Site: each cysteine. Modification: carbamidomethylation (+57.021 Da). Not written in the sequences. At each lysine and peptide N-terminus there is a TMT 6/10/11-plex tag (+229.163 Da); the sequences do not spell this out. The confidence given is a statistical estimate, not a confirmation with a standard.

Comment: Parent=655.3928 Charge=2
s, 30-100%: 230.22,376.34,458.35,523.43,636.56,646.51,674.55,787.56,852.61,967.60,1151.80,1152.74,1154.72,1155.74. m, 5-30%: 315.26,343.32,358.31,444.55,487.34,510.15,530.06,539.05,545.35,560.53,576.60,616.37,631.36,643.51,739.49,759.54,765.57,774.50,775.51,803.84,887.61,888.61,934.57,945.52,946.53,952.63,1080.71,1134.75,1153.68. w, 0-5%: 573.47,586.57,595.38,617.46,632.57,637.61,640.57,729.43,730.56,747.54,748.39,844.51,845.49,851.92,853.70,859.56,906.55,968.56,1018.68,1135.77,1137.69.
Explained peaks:
315.26: a1
343.32: b1
358.31: y1-H2O
376.34: y1
458.35: b2
523.43: y2
545.35: b3
636.56: y3
637.61: y3 M+1
646.51: parent-H2O 2+
674.55: b4
747.54: y4-H2O
759.54: a5
765.57: y4
787.56: b5
852.61: y5
853.70: y5 M+1
906.55: a6
934.57: b6
967.60: y6
968.56: y6 M+1
Peptide call: IDSELFK
Probability: 99%
Other contenders: -
Chemical formula: C55[13C]8H102N10[15N]2O17; Error: +1.2 ppm; Explained intensity: 57%; Cleavages seen: 6 of 6; Species: Homo sapiens; Measured neutral mass: 1308.771 Da; Residues whose order the peaks leave open: none

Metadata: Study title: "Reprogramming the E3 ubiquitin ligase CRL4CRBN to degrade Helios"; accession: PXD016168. The origin of the sample is Homo sapiens. Sample details: run type: fraction series; strain: Jurkat; material: cells; health: T-cell acute lymphoblastic leukemia cell line; time: 4 hours; tmt channels: vehicle (DMSO) x3, ALV1 1 µM, ALV2 1 µM; fraction: 12. Enzyme: trypsin. Which instrument and fragmentation? Orbitrap Fusion Lumos and CID. MS2 resolution: low (0.5 m/z tolerance).